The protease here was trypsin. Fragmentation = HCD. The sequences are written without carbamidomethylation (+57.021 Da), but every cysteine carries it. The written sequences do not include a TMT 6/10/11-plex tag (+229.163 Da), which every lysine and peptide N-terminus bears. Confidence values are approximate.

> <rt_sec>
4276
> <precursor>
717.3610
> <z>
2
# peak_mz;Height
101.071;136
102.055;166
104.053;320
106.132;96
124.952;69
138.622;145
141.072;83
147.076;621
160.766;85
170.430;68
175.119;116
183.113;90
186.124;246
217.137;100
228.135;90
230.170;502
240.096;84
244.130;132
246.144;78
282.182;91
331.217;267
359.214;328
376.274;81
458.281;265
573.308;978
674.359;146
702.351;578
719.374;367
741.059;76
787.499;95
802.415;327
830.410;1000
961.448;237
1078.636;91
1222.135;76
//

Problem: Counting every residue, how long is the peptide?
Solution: 10 residues.

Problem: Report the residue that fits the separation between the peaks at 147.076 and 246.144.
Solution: A difference of 99.068 is observed; it matches valine (V), residue mass 99.068.

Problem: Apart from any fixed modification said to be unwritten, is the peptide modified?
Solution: No, none.

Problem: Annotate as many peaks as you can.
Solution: [(147.076, "y1 +Q"), (246.144, "y2 +V"), (359.214, "b1 +E"), (458.281, "b2 +V"), (573.308, "b3 +D"), (702.351, "b4 +E"), (830.410, "b5 +Q"), (961.448, "b6 +M"), (228.135, "y2-H2O"), (331.217, "a1"), (674.359, "a4"), (802.415, "a5"), (101.071, "imm(Q)"), (102.055, "imm(E)"), (104.053, "imm(M)"), (230.170, "intact tag")]

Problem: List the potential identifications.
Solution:
* EVDEQMLNVQ, secure, 99%

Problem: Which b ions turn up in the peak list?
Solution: b1, b2, b3, b4, b5 and b6.

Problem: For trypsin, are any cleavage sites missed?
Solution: It has none.

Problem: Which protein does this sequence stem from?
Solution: Tubulin beta-4B chain (TUBB4B, P68371), residues 325 to 334; number of other genes with the same peptide: 3.

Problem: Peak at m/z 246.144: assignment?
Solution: Assignment for m/z 246.144: y2, i.e. the last 2 residues (VQ), charge 1+.